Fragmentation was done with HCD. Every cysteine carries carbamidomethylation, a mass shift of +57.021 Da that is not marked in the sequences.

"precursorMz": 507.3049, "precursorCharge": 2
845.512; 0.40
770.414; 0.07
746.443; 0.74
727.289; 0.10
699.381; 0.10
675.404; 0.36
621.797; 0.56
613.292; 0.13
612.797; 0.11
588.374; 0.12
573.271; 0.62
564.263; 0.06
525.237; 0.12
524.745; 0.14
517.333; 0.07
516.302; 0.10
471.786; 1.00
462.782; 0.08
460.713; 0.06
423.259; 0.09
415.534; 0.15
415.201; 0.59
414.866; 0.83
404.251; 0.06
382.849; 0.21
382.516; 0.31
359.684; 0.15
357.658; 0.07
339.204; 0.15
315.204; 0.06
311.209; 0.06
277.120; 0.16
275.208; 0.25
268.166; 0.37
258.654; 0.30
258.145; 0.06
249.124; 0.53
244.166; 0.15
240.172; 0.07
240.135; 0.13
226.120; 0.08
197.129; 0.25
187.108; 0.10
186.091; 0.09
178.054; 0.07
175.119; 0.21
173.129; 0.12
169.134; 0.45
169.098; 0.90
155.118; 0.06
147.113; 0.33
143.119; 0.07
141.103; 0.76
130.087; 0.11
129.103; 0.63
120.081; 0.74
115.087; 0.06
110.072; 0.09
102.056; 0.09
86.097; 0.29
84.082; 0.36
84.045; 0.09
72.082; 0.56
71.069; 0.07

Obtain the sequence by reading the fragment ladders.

Converting the precursor at m/z 507.3049 (2+) to neutral mass gives 1012.595 Da.

y ladder from the C-terminus, baseline water + proton = 19.018:
y1 147.113: +128.095 = K
y2 275.208: +128.095 = K
y3 404.251: +129.043 = E
y4 517.333: +113.082 = L/I
y5 588.374: +71.041 = A
y6 675.404: +87.030 = S
y7 746.443: +71.039 = A
y8 845.512: +99.069 = V
What remains between the final y ion and the whole peptide (MH+)? 168.09 = a gap consistent with A + P

b series, read from the N-terminus, beginning at a proton (1.007):
b2 169.098: +168.091 = a gap consistent with A + P
b3 268.166: +99.068 = V
b4 339.204: +71.038 = A

Reading, N- to C-terminus: [168.091]VASALEKK (unresolved stretches are given as masses). Read L as L or I.

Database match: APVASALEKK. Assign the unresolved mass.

AP accounts for the 168.091 gap (calc. 168.090).
The whole peptide comes to 1012.592 Da, against 1012.595 measured.

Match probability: 0.99
Peaks accounted for:
- 72.082: imm(V)
- 84.045: imm(E-18)
- 84.082: imm(K-17)
- 86.097: imm(L/I)
- 102.056: imm(E)
- 129.103: y1-18
- 130.087: y1-17
- 141.103: a2
- 147.113: y1
- 169.098: b2
- 169.134: internal PV-28
- 197.129: internal PV
- 240.135: internal EK-18
- 240.172: a3
- 258.145: internal EK
- 268.166: b3
- 275.208: y2
- 311.209: a4
- 339.204: b4
- 404.251: y3
- 423.259: y8(2+)
- 462.782: y9-18(2+)
- 471.786: y9(2+)
- 517.333: y4
- 588.374: y5
- 675.404: y6
- 746.443: y7
- 845.512: y8